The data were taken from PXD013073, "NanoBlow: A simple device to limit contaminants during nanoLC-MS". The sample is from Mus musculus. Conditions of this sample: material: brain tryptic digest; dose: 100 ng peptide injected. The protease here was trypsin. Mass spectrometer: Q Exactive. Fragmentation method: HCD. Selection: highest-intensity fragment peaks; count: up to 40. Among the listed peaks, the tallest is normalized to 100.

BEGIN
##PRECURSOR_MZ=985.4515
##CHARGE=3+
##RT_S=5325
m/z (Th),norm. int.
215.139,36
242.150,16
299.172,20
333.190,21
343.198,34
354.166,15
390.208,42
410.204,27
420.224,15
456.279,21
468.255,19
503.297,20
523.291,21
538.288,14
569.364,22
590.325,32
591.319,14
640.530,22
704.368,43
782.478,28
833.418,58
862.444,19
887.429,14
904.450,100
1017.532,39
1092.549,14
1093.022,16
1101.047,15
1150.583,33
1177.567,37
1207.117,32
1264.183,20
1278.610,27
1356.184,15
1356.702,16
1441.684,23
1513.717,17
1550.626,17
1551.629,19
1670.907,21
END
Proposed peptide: TLQLLNVGEEDDGEYTC(+57.02)LAENSLGSAR (fairly high, 90%)
PTMs: carbamidomethylation on C17; Calculated monoisotopic mass: 2953.3611 Da; Mass error: -9.6 ppm; Explained intensity: 61%; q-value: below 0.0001; Neutral mass: 2953.333 Da
Fragment matches: b2 215.139 | LQ internal 242.150 | y3 333.190 | b3 343.198 | y4 390.208 | b4 456.279 | y5 503.297 | b5 569.364 | y6 590.325 | y7 704.368 | b7 782.478 | y8 833.418 | y9-NH3 887.429 | y9 904.450 | y10 1017.532 | y11 1177.567 | y12 1278.610 | y13 1441.684 | b14 1513.717